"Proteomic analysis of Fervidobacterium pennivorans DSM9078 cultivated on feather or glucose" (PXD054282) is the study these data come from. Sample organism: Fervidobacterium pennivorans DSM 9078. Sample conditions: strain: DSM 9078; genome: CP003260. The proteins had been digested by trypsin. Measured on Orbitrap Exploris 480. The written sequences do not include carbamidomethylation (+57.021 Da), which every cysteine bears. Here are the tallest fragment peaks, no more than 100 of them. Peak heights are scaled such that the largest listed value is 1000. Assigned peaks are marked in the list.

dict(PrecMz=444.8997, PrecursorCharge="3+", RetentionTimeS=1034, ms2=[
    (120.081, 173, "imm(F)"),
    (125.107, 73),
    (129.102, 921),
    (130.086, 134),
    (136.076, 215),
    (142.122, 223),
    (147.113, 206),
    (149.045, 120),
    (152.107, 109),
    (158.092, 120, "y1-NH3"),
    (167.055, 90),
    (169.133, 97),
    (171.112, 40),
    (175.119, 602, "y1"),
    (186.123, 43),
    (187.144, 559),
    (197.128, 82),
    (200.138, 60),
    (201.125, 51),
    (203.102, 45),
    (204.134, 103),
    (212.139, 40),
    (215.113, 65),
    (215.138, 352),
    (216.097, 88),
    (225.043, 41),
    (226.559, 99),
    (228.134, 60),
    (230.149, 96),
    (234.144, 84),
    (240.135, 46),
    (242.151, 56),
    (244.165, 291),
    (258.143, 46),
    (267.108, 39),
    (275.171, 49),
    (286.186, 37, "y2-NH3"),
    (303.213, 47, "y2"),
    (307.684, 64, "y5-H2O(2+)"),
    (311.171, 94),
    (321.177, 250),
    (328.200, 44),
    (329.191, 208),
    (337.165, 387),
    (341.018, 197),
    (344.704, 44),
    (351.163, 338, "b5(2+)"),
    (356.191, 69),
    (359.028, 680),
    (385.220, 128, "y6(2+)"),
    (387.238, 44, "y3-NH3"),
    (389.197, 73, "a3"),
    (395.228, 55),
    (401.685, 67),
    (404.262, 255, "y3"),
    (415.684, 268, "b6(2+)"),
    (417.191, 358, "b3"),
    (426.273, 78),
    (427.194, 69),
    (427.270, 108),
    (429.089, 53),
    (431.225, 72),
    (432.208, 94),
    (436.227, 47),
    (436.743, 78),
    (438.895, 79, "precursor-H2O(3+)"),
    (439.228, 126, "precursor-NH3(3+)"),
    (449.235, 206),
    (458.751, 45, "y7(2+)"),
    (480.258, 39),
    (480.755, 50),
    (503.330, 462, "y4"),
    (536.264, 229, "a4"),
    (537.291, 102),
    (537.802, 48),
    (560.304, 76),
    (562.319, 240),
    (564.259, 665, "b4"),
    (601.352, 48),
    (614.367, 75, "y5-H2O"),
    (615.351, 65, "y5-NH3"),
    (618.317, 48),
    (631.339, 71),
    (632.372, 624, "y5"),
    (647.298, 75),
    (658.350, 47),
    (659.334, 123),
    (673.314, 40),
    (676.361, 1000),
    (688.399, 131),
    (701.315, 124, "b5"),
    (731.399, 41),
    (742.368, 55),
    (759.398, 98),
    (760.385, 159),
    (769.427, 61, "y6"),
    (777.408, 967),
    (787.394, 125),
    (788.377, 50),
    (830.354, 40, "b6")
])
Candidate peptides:
1. RMEFHEVTKR (almost certain)
Modified residues: none
Formula: C57H93N19O16S
Calculated monoisotopic mass: 1331.6768 Da
Precursor mass error: +0.3 ppm
Matched intensity: 31%
Bonds covered: 7 of 9
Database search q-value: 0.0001
Protein: Reverse gyrase (rgy, H9UDK4)
Position in protein: 731-740
Taxon: Fervidobacterium pennivorans
Residues whose order the peaks leave open: R1-E3
Probably co-isolated: LTNLQSSK/2 at m/z 445.75, with y1 147.11, b2 215.14, y2 234.14, y3 321.18, y4 449.24, y5 562.32, y6 676.36, y7 777.41